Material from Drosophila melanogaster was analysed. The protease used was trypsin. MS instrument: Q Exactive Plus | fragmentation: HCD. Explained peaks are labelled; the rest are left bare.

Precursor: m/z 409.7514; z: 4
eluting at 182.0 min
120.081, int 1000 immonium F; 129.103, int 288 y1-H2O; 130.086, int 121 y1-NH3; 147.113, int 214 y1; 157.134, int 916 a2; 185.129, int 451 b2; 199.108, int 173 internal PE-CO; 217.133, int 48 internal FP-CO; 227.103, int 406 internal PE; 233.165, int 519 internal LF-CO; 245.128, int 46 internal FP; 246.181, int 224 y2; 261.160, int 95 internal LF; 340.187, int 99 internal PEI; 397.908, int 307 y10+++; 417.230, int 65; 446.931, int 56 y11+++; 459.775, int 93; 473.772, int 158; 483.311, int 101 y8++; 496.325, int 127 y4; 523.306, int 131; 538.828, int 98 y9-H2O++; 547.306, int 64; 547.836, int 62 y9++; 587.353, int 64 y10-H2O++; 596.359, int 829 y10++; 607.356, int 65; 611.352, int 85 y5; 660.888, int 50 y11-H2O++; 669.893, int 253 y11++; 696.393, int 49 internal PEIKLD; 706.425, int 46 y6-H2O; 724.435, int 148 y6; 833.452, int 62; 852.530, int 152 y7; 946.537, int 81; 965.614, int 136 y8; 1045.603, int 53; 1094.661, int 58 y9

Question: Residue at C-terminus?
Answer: K = lysine.

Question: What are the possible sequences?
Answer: LALFPEIKLDHIVK
Assignment confidence: 99%